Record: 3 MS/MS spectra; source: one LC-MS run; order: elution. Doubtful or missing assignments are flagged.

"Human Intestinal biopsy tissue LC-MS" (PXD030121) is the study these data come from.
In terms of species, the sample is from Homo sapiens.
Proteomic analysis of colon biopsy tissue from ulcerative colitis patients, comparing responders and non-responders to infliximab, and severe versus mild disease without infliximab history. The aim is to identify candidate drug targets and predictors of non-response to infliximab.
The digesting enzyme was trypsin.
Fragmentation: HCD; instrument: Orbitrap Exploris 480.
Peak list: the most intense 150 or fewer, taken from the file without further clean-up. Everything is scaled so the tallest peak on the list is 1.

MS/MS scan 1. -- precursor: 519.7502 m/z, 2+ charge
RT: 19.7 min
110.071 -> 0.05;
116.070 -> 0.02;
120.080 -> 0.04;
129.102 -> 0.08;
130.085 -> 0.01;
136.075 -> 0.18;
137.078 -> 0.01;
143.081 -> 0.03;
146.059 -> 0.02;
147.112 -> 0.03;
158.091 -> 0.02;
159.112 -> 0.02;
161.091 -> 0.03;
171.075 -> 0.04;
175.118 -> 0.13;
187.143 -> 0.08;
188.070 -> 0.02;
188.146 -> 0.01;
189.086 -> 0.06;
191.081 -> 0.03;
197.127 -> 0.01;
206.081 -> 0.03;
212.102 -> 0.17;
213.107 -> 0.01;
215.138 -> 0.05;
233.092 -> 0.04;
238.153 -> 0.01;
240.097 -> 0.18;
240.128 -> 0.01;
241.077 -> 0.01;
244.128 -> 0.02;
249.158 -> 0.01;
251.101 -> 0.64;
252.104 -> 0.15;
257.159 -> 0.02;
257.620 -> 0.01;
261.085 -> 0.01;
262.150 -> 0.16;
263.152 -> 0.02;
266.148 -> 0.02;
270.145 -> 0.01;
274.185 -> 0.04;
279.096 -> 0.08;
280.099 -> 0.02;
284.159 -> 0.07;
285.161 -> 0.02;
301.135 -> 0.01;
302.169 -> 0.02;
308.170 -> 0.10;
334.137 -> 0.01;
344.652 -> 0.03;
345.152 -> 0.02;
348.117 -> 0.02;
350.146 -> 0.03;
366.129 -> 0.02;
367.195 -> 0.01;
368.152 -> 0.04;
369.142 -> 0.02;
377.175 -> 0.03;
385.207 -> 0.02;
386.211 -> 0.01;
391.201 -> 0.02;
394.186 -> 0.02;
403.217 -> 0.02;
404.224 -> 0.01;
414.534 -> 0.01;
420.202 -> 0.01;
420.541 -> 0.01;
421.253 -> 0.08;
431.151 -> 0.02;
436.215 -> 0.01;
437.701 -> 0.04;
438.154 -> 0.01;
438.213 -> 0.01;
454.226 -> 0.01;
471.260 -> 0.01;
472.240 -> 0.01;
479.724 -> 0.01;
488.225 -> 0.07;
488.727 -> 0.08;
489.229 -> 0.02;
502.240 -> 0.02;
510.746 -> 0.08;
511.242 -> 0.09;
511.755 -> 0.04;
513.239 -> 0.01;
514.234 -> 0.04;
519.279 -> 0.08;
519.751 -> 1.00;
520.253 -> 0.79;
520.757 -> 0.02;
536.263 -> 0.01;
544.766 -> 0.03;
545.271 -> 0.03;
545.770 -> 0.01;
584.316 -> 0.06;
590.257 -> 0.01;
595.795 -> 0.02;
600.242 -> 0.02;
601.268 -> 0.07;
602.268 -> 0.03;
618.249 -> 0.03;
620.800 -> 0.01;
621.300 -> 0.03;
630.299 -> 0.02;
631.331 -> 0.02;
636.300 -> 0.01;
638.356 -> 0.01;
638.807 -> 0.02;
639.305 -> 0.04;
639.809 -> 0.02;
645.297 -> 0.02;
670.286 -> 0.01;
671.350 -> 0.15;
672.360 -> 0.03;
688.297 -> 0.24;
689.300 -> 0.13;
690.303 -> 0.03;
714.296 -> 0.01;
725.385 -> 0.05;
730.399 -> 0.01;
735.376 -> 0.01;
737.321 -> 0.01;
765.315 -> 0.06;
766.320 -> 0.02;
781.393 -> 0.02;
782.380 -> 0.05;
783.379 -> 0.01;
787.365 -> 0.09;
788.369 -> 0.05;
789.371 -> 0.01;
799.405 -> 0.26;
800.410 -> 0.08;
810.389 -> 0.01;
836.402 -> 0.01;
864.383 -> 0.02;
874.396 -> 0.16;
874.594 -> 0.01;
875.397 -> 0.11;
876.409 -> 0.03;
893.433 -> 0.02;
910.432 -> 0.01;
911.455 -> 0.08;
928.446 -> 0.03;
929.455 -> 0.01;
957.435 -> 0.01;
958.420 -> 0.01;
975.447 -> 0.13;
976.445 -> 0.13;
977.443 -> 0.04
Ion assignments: 175.118 (y1+ +R), 274.185 (y2+ +V), 421.253 (y3+ +F), 584.316 (y4+ +Y), 671.350 (y5+ +S), 799.405 (y6+ +Q), 910.432 (y7+ +E(-18.01)), 240.097 (b2+ +QE(-18.01)), 368.152 (b3+ +Q), 618.249 (b5+ +SY), 765.315 (b6+ +F), 864.383 (b7+ +V), 158.091 (y1-NH3+), 257.159 (y2-NH3+), 781.393 (y6-H2O+), 782.380 (y6-NH3+), 391.201 (y6-H2O++), 350.146 (b3-H2O+), 600.242 (b5-H2O+), 212.102 (a2+), 590.257 (a5+), 737.321 (a6+), 510.746 (p-H2O++), 511.242 (p-NH3++), 519.751 (p++), 120.080 (Imm-F), 136.075 (Imm-Y), 137.078 (Imm-Y isotope), 213.107 (a2+ isotope), 520.253 (p++ isotope), 520.757 (p++ 2nd isotope), 766.320 (b6+ isotope), 783.379 (y6-NH3+ isotope), 800.410 (y6+ isotope)
Candidates, best first:
* QE(-18.01)QSYFVR (moderate, 70%)

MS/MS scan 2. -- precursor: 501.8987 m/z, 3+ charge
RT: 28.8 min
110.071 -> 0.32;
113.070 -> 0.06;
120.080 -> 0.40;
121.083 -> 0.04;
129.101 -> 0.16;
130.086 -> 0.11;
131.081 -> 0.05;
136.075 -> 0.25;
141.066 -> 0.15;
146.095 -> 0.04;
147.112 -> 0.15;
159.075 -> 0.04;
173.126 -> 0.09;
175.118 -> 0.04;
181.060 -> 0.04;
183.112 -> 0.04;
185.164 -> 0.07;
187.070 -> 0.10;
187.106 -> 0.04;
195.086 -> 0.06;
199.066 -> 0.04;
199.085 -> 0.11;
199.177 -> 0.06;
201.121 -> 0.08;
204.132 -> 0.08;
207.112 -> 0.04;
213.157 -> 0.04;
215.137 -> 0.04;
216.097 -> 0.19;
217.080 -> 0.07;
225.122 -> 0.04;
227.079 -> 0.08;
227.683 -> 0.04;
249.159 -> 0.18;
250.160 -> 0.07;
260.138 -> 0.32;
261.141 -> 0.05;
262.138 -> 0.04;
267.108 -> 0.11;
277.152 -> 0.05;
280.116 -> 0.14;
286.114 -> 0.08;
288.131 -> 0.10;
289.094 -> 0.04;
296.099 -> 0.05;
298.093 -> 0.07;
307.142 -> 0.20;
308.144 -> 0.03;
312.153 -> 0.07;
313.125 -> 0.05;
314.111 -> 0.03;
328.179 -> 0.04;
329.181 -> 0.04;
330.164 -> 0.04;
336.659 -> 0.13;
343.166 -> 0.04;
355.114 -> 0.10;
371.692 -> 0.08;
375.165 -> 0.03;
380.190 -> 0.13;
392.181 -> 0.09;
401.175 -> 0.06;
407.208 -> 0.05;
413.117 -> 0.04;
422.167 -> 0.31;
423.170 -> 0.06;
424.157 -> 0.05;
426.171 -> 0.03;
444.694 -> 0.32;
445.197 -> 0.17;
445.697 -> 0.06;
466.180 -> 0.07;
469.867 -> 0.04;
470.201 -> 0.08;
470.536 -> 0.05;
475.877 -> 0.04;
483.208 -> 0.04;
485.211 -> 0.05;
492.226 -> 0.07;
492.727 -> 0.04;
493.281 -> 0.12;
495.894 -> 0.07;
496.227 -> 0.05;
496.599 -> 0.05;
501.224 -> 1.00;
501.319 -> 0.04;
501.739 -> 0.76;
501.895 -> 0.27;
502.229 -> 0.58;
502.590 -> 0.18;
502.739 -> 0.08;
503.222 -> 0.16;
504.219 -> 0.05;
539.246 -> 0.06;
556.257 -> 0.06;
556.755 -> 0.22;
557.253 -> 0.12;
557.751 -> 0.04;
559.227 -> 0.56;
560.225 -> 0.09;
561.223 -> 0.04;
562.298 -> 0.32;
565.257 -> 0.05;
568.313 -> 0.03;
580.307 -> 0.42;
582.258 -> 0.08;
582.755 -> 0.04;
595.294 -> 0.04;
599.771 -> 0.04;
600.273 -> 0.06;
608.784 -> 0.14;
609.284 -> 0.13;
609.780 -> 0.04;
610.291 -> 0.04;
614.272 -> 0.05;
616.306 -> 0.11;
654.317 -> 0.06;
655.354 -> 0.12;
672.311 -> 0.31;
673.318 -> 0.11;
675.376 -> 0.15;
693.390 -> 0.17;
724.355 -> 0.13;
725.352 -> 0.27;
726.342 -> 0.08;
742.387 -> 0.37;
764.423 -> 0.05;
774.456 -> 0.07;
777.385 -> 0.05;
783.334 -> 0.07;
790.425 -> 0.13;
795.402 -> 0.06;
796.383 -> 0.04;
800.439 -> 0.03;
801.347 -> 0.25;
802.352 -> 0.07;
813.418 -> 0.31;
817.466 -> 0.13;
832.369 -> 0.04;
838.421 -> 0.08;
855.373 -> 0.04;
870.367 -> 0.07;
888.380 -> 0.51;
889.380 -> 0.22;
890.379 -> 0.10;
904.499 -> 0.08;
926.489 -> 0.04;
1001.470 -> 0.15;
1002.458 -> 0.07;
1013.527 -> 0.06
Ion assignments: 147.112 (y1+ +K), 262.138 (y2+ +D), 422.167 (y3+ +C(+57.02)), 559.227 (y4+ +H), 280.116 (y4++), 672.311 (y5+ +L), 336.659 (y5++), 801.347 (y6+ +E), 401.175 (y6++), 888.380 (y7+ +S), 444.694 (y7++), 1001.470 (y8+ +L), 565.257 (y9++ +Q), 599.771 (y10++ +S(-18.01)), 159.075 (b2+ +GT), 375.165 (b4+ +FS(-18.01)), 616.306 (b6+ +QL), 832.369 (b8+ +SE), 129.101 (y1-H2O+), 130.086 (y1-NH3+), 783.334 (y6-H2O+), 392.181 (y6-H2O++), 870.367 (y7-H2O+), 492.226 (y8-H2O++), 556.257 (y9-H2O++), 556.755 (y9-NH3++), 141.066 (b2-H2O+), 288.131 (b3-H2O+), 485.211 (b5-H2O+), 131.081 (a2+), 495.894 (p-H2O+++), 501.895 (p+++), 312.153 (int LSE-H2O), 329.181 (int QLS), 330.164 (int LSE), 380.190 (int ELH), 110.071 (Imm-H), 120.080 (Imm-F), 121.083 (Imm-F isotope), 423.170 (y3+ isotope), 445.197 (y7++ isotope), 445.697 (y7++ 2nd isotope), 492.727 (y8-H2O++ isotope), 496.227 (p-H2O+++ isotope), 557.253 (y9-NH3++ isotope), 557.751 (y9-NH3++ 2nd isotope), 560.225 (y4+ isotope), 561.223 (y4+ 2nd isotope), 600.273 (y10++ isotope), 673.318 (y5+ isotope), 802.352 (y6+ isotope), 889.380 (y7+ isotope), 890.379 (y7+ 2nd isotope)
Candidates, best first:
* GTFS(-18.01)QLSELHC(+57.02)DK (moderate, 65%)
* GT(-18.01)FSQLSELHC(+57.02)DK (very weak, 20%)

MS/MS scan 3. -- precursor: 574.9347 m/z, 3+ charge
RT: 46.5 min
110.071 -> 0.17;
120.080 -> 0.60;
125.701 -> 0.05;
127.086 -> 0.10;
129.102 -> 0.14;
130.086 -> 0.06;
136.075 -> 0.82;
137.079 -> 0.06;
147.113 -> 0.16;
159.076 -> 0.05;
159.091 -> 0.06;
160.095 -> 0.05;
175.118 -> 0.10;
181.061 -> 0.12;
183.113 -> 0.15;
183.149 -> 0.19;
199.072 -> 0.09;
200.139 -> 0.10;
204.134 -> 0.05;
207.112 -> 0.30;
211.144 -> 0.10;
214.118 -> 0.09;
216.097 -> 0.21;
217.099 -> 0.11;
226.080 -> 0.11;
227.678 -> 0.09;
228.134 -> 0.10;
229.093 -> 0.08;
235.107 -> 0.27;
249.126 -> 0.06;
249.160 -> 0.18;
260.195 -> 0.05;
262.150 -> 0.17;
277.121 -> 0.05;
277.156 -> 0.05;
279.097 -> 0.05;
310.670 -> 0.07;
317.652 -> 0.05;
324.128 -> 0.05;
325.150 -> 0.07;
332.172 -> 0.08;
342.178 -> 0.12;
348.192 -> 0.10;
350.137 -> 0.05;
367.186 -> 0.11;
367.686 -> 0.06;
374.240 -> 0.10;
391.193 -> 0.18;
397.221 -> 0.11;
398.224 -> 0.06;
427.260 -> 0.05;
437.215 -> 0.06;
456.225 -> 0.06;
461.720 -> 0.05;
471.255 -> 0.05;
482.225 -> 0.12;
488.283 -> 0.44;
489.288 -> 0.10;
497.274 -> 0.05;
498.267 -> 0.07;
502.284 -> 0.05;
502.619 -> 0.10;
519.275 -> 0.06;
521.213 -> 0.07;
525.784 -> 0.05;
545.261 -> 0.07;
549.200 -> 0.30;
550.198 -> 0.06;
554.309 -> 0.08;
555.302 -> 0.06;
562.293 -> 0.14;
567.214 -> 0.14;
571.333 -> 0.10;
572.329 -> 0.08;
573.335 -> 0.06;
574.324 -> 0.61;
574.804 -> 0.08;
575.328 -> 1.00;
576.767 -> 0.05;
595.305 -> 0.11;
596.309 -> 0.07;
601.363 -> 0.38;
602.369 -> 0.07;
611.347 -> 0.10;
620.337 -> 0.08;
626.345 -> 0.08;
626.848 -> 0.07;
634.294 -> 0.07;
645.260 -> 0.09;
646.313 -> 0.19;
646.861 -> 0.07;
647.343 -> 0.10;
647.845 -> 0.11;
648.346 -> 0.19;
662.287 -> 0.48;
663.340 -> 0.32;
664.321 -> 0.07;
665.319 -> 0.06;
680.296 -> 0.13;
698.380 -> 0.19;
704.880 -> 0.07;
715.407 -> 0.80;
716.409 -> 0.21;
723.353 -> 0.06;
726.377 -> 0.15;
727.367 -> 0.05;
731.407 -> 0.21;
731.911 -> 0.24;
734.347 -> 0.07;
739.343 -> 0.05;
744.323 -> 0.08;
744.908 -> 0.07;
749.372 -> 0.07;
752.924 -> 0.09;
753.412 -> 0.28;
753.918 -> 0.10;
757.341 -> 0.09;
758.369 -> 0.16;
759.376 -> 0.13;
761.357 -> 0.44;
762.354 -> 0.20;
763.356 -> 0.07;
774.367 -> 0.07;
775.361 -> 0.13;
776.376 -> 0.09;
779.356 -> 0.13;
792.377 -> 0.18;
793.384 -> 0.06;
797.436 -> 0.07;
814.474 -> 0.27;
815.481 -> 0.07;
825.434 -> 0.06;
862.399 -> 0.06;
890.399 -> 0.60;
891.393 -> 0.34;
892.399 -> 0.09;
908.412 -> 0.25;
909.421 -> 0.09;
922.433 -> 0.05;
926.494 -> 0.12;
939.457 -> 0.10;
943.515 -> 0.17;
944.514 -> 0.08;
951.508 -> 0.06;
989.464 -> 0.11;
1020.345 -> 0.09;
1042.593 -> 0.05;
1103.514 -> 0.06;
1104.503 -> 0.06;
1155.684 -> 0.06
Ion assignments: 175.118 (y1+ +R), 262.150 (y2+ +S), 391.193 (y3+ +E), 562.293 (y4+ +K(+43.01)), 663.340 (y5+ +T), 332.172 (y5++), 792.377 (y6+ +E), 939.457 (y7+ +F), 235.107 (b2+ +YA), 348.192 (b3+ +L), 545.261 (y4-NH3+), 646.313 (y5-NH3+), 774.367 (y6-H2O+), 775.361 (y6-NH3+), 922.433 (y7-NH3+), 461.720 (y7-NH3++), 207.112 (a2+), 120.080 (Imm-F), 136.075 (Imm-Y), 137.079 (Imm-Y isotope), 793.384 (y6+ isotope)
Candidates, best first:
* YALYDASFETK(+43.01)ESR (strong, 90%)
Modifications: carbamylation on K11; Chemical formula: C76H111N19O27; Intensity explained: 19%